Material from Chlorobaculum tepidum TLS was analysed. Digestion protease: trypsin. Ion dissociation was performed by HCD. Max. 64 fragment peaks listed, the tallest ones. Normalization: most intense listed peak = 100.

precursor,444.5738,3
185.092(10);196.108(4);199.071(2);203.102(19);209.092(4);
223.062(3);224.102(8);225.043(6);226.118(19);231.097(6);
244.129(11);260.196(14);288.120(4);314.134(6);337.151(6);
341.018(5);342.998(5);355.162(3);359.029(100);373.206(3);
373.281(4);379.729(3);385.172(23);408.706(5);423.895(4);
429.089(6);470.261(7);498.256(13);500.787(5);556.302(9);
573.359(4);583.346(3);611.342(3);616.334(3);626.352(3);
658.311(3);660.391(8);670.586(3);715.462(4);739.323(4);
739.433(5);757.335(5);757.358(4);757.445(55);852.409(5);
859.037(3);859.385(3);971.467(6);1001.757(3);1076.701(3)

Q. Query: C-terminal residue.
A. K (lysine).

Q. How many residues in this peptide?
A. 12 amino acid residues.

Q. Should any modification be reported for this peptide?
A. No, there is none to report.

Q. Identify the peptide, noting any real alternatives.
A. TTEDKPSEAILK (confidence 99%)

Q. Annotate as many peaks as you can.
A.
ion	m/z
y7	757.45
PSEA internal	385.17
b2	203.10
y2	260.20
PSEAI internal	498.26
b2-H2O	185.09
y10-H2O 2+	556.30
y6	660.39
b3-H2O	314.13
y7-H2O	739.43
y9 2+	500.79
SEA internal	288.12
y5	573.36
y3	373.28
PSEAIL internal	611.34

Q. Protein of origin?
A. Leucine--tRNA ligase (leuS, Q8KBY2), residues 644 to 655.

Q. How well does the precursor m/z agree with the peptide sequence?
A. Error in ppm: +1.2 (calculated m/z 444.5733).

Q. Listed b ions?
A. b2.